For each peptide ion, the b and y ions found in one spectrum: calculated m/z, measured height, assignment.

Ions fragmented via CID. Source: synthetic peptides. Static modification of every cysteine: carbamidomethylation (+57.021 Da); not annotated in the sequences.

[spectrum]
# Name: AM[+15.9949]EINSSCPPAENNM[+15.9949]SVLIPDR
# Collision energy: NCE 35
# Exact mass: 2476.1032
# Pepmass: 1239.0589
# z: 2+
# peak_mz	norm. int. (%)	label
387.199	39	y3
500.283	12	y4
575.249	2	b5
613.367	12	y5
662.281	2	b6
712.435	2	y6
749.313	2	b7
784.891	2	y14 2+
799.467	6	y7
864.906	1	y15 2+
909.344	15	b8
946.503	3	y8
1008.959	3	y18 2+
1060.546	5	y9
1130.023	2	y20 2+
1174.487	23	b11
1203.540	3	y21 2+
1303.631	15	y11
1374.668	2	y12
1417.572	2	b13
1471.721	7	y13
1531.615	2	b14
1568.774	100	y14
1678.651	3	b15
1728.804	12	y15
1815.836	5	y16
1864.751	9	b17
1902.868	6	y17
1977.835	10	b18

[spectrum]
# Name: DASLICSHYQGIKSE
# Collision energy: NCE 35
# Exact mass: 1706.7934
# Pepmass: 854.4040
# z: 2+
# peak_mz	norm. int. (%)	label
274.103	4	b3
363.187	34	y3
387.187	10	b4
442.700	2	b8 2+
476.271	3	y4
500.271	8	b5
524.757	1	y9 2+
533.293	16	y5
588.261	3	b10 2+
604.772	4	y10 2+
616.772	5	b11 2+
660.302	3	b6
661.352	21	y6
673.314	5	b12 2+
717.856	14	y12 2+
737.361	6	b13 2+
747.334	5	b7
761.372	31	y13 2+
780.877	31	b14 2+
796.891	63	y14 2+
824.415	31	y7
884.393	17	b8
961.474	16	y8
1047.456	26	b9
1048.506	40	y9
1175.515	39	b10
1208.536	70	y10
1232.536	15	b11
1321.620	20	y11
1345.620	100	b12
1434.705	2	y12
1473.715	3	b13

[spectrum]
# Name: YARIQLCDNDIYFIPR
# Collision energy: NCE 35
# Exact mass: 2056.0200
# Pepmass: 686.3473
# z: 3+
# peak_mz	norm. int. (%)	label
272.172	16	y2
348.197	6	y5 2+
385.256	17	y3
391.209	4	b3
404.739	2	y6 2+
453.237	3	b7 2+
504.293	2	b4
510.750	5	b8 2+
532.324	44	y4
567.772	3	b9 2+
625.285	57	b10 2+
632.352	8	b5
656.803	6	y10 2+
695.388	100	y5
713.345	5	y11 2+
745.436	10	b6
763.359	35	b12 2+
777.375	2	y12 2+
808.472	14	y6
833.917	2	y13 2+
836.893	27	b13 2+
893.435	29	b14 2+
905.466	3	b7
911.967	3	y14 2+
923.499	6	y7
941.961	2	b15 2+
1020.493	3	b8
1037.542	2	y8
1152.568	3	y9
1249.563	5	b10
1362.647	3	b11

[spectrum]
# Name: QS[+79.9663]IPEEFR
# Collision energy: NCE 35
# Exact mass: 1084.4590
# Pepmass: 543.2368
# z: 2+
# peak_mz	norm. int. (%)	label
175.119	2	y1
296.064	2	b2
322.187	17	y2
339.166	100	y5 2+
395.708	1	y6 2+
409.148	4	b3
451.230	7	y3
580.273	4	y4
635.244	1	b5
677.325	67	y5
764.286	2	b6
790.409	4	y6

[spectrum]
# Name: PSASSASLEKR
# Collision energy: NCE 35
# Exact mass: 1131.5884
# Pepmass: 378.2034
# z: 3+
# peak_mz	norm. int. (%)	label
152.111	2	y2 2+
175.119	6	y1
185.092	7	b2
256.129	3	b3
273.174	4	y4 2+
303.214	13	y2
316.690	13	y5 2+
343.161	11	b4
352.208	6	y6 2+
395.725	5	y7 2+
430.193	9	b5
432.257	18	y3
439.241	20	y8 2+
474.759	54	y9 2+
479.746	2	b10 2+
501.230	6	b6
518.275	100	y10 2+
545.341	5	y4
588.262	4	b7
632.373	6	y5
703.410	1	y6
790.442	1	y7
830.389	1	b9

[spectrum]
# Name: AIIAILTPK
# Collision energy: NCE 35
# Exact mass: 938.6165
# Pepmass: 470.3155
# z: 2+
# peak_mz	norm. int. (%)	label
147.113	5	y1
185.128	24	b2
244.166	15	y2
298.213	15	b3
345.213	100	y3
369.250	20	b4
378.255	40	y7 2+
434.797	18	y8 2+
458.297	20	y4
482.334	24	b5
571.381	18	y5
595.418	89	b6
642.419	35	y6
696.465	16	b7
755.503	65	y7
793.518	11	b8
868.587	4	y8

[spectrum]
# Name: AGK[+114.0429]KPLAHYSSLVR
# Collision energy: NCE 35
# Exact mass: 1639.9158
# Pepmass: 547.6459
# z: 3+
# peak_mz	norm. int. (%)	label
175.119	5	y1
274.187	3	y2
355.221	2	b6 2+
362.703	2	y6 2+
371.204	42	b3
387.271	5	y3
390.740	2	b7 2+
431.233	47	y7 2+
459.269	58	b8 2+
466.751	11	y8 2+
474.303	18	y4
499.299	10	b4
523.293	11	y9 2+
540.801	15	b9 2+
561.336	79	y5
571.819	37	y10 2+
584.317	11	b10 2+
596.351	1	b5
627.833	5	b11 2+
635.867	62	y11 2+
684.375	8	b12 2+
709.436	7	b6
724.399	100	y6
733.909	17	b13 2+
756.936	5	y12 2+
780.473	19	b7
785.447	3	y13 2+
861.458	10	y7
917.532	2	b8
932.495	5	y8
1142.632	2	y10

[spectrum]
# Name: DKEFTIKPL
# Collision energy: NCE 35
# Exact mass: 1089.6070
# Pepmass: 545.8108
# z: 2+
# peak_mz	norm. int. (%)	label
229.155	90	y2
244.129	23	b2
260.624	3	b4 2+
286.194	6	y5 2+
357.250	39	y3
373.172	55	b3
424.250	3	y7 2+
431.737	26	b7 2+
470.334	32	y4
480.263	87	b8 2+
488.297	100	y8 2+
520.240	32	b4
571.381	32	y5
621.288	19	b5
718.450	94	y6
734.372	52	b6
847.492	71	y7
862.467	81	b7
959.520	10	b8

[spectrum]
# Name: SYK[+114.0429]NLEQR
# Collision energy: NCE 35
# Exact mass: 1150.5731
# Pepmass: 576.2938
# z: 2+
# peak_mz	norm. int. (%)	label
175.119	5	y1
251.103	4	b2
303.178	27	y2
304.145	3	b4 2+
432.220	28	y3
451.246	100	y6 2+
489.238	1	b7 2+
493.241	46	b3
532.778	12	y7 2+
545.304	26	y4
607.283	5	b4
659.347	65	y5
720.367	13	b5
849.410	12	b6
901.485	20	y6
977.469	8	b7

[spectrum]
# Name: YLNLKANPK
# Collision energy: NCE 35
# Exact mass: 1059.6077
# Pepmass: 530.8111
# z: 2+
# peak_mz	norm. int. (%)	label
215.126	2	y4 2+
244.166	19	y2
277.155	19	b2
279.174	1	y5 2+
316.692	2	b5 2+
335.716	3	y6 2+
358.208	13	y3
391.198	33	b3
392.737	55	y7 2+
409.232	3	b7 2+
429.246	39	y4
449.279	37	y8 2+
457.758	9	b8 2+
504.282	28	b4
557.341	47	y5
632.377	6	b5
670.425	39	y6
703.414	17	b6
784.468	100	y7
817.457	29	b7
897.552	5	y8
914.509	13	b8

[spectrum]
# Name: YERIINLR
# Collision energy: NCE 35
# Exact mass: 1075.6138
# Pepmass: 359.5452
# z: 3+
# peak_mz	norm. int. (%)	label
175.119	30	y1
201.627	4	y3 2+
225.111	2	b3 2+
258.169	6	y4 2+
281.653	9	b4 2+
288.203	14	y2
293.113	13	b2
314.711	3	y5 2+
338.195	21	b5 2+
392.761	99	y6 2+
395.216	5	b6 2+
402.246	74	y3
449.214	23	b3
451.758	2	b7 2+
457.283	100	y7 2+
515.330	10	y4
562.298	19	b4
675.382	2	b5

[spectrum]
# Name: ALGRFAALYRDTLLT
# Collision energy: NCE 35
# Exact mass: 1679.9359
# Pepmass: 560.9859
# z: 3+
# peak_mz	norm. int. (%)	label
233.150	2	y2
617.838	5	b11 2+
668.362	8	b12 2+
687.394	3	b7
718.409	2	y6
724.904	100	b13 2+
781.446	36	b14 2+
800.478	1	b8